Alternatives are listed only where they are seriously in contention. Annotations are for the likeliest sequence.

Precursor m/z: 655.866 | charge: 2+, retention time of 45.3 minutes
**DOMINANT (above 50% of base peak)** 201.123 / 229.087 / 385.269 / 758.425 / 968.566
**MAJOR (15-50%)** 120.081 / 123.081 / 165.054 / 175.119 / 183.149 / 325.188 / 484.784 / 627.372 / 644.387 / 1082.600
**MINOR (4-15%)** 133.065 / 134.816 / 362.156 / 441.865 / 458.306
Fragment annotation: 175.119 y_1, 201.123 a_2, 458.306 y_4, 484.784 y_8²⁺, 644.387 y_5, 758.425 y_6, 968.566 y_8, 1082.600 y_9
Best candidate: VENPINWIGLR
P(correct): 99%
Mods: none | Elemental formula: C60H95N17O16 | Calculated monoisotopic mass: 1309.7143 Da | Share of listed intensity explained: 51% | Bond coverage: 6 of 10 | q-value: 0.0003 | Organism: Pyrococcus furiosus | Neutral mass: 1309.717 Da | Residues whose order the peaks leave open: V1-E2, P4-I5, I8-L10

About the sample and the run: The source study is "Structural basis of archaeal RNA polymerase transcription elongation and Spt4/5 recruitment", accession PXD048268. Sample source (organism): Pyrococcus furiosus. Experimental condition: material: His-tag affinity eluate from cell lysate; genotype: His-tagged rpoD (RNA polymerase subunit D); treatment: pulldown bait: His-tagged RNA polymerase; time: 12 hours growth; medium: half-strength SME with yeast extract, peptone, pyruvate; setting: 95 °C, anaerobic. Digestion of the proteins employed trypsin. Spectra were acquired on Q Exactive HF.